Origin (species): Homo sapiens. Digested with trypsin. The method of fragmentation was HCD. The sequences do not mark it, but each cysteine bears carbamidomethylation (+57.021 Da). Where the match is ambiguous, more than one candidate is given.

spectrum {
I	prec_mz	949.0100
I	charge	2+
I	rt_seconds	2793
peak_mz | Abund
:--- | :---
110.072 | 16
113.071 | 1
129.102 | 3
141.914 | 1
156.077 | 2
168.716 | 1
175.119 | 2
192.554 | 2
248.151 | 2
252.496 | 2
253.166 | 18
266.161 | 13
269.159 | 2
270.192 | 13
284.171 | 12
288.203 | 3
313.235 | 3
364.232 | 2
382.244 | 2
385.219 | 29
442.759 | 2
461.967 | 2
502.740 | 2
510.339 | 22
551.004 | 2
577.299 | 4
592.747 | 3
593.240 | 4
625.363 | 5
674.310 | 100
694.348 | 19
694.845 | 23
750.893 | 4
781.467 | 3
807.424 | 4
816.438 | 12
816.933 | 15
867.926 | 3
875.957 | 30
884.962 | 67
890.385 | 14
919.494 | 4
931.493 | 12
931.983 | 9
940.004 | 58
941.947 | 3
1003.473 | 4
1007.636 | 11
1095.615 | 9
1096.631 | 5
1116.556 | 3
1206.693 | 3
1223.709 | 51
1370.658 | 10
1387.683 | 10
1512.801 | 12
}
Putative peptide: LRDSSDSELLRDILHK (secure, 99%)
Modifications: none; Chemical formula: C80H137N25O28; Calculated mass: 1896.0065 Da; Precursor mass error: -0.5 ppm; Intensity explained: 73%; Bond coverage: 11 of 15; Source protein: Protein-lysine N-methyltransferase EEF2KMT (EEF2KMT, Q96G04); Precursor neutral mass: 1896.005 Da; Order not fixed by the main ion series: L1-R2, S4-D6, S7-E8
Interpreted peaks:
| m/z | ion |
|---|---|
| 674.31 | b6 |
| 940.00 | parent-H2O++ |
| 1223.71 | y10 |
| 875.96 | b15++ |
| 385.22 | b3 |
| 694.85 | b12++ M+1 |
| 510.34 | y4 |
| 694.35 | b12++ |
| 253.17 | b2-NH3 |
| 110.07 | H immonium |
| 890.39 | b8 |
| 266.16 | y2-H2O |
| 270.19 | b2 |
| 284.17 | y2 |
| 1512.80 | y13 |
| 1007.64 | y8 |
| 1370.66 | b12-NH3 |
| 1387.68 | b12 |
| 625.36 | y5 |
| 750.89 | b13++ |
| 1003.47 | b9 |
| 807.42 | b14++ |
| 1116.56 | b10 |
| 1206.69 | y10-NH3 |
| 129.10 | y1-H2O |
| 781.47 | y6 |
| 364.23 | int ILH |